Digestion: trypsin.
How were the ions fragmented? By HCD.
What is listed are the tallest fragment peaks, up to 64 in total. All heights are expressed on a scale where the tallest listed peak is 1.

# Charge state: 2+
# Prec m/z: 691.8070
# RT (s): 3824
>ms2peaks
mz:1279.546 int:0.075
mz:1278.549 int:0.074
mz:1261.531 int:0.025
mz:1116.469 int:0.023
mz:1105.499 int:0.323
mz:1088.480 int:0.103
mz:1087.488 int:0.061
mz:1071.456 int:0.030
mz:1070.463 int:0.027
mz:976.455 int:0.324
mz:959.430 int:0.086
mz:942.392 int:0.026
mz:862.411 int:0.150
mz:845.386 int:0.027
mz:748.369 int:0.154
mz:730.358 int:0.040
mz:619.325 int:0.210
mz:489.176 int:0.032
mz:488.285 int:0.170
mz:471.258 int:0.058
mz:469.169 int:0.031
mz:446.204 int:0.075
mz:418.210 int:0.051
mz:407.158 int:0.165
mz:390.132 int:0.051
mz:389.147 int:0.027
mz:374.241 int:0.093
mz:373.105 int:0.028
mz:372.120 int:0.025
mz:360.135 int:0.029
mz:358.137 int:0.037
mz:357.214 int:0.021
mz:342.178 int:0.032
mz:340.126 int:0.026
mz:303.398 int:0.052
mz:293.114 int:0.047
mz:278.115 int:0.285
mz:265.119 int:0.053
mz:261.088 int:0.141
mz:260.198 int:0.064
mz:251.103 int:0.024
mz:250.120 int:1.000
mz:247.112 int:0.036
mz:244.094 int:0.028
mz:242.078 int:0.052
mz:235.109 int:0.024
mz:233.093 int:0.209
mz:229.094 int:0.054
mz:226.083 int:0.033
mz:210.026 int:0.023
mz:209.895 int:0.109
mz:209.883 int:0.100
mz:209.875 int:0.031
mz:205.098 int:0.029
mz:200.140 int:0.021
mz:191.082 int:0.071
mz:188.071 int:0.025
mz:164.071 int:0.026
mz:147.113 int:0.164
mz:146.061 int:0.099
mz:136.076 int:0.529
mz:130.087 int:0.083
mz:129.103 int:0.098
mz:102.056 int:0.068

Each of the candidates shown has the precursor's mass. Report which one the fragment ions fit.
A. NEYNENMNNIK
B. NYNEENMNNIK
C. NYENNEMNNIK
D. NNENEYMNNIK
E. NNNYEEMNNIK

Option C: NYENNEMNNIK. For the b and y ions, the match counts are 9 for A, 8 for B, 11 for C, 7 for D and 7 for E.

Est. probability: 0.99
Assigned peaks:
  147.113 y1
  260.198 y2
  374.241 y3
  488.285 y4
  619.325 y5
  748.369 y6
  862.411 y7
  976.455 y8
  1105.499 y9
  278.115 b2
  407.158 b3
  129.103 y1-H2O
  130.087 y1-NH3
  357.214 y3-NH3
  471.258 y4-NH3
  730.358 y6-H2O
  845.386 y7-NH3
  959.430 y8-NH3
  1087.488 y9-H2O
  1088.480 y9-NH3
  261.088 b2-NH3
  389.147 b3-H2O
  390.132 b3-NH3
  250.120 a2
  226.083 int(EN-H2O)
  229.094 int(NN)
  244.094 int(EN)
  265.119 int(YE-CO)
  293.114 int(YE)
  340.126 int(ENN-H2O)
  342.178 int(NNI)
  358.137 int(ENN)
  360.135 int(MNN)
  489.176 int(NNEM)
  102.056 Imm-E
  136.076 Imm-Y